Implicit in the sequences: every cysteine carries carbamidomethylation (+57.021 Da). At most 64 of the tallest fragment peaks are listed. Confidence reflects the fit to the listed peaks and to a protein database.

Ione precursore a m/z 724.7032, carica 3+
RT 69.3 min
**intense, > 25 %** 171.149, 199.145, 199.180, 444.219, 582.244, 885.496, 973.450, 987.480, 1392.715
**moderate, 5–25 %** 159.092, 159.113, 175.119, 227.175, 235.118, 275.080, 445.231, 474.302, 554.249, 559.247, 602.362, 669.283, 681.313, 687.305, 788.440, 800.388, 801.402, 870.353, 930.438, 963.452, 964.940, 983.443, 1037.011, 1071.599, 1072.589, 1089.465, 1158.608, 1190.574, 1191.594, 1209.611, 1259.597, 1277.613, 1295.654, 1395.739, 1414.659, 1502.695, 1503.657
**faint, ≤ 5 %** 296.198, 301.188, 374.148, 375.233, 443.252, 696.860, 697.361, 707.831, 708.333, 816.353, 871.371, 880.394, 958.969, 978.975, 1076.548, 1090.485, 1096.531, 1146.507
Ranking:
- VVGGCVAHPHSWPWQVSLR	almost certain
Elemental formula: C99H146N30O24S; Calculated monoisotopic mass: 2171.0847 Da; Error: +1.4 ppm; Cleavages seen: 12 of 18; Observed mass: 2171.088 Da; Residues whose order the peaks leave open: G4-H8, S11-W12, S17-L18
Identified fragments: imm. W = 159.092, a2 = 171.149, y1 = 175.119, b2 = 199.145, internal-HP = 235.118, internal-GGC = 275.080, internal-VGGC = 374.148, y3 = 375.233, y7++ = 443.252, y4 = 474.302, y5 = 602.362, y11++ = 696.860, y11++ M+1 = 697.361, y6 = 788.440, y7 = 885.496, y16++ = 958.969, y17-NH3++ = 978.975, y17++ = 987.480, y18++ = 1037.011, y9 = 1158.608, y10 = 1295.654, y11 = 1392.715

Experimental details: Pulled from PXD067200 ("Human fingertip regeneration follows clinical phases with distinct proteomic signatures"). The origin of the sample is Homo sapiens. Sample conditions: material: wound fluid; clinical group: fingertip amputation wound; treatment: silicone finger cap. The protease used was trypsin. The instrument in this experiment was Q Exactive HF.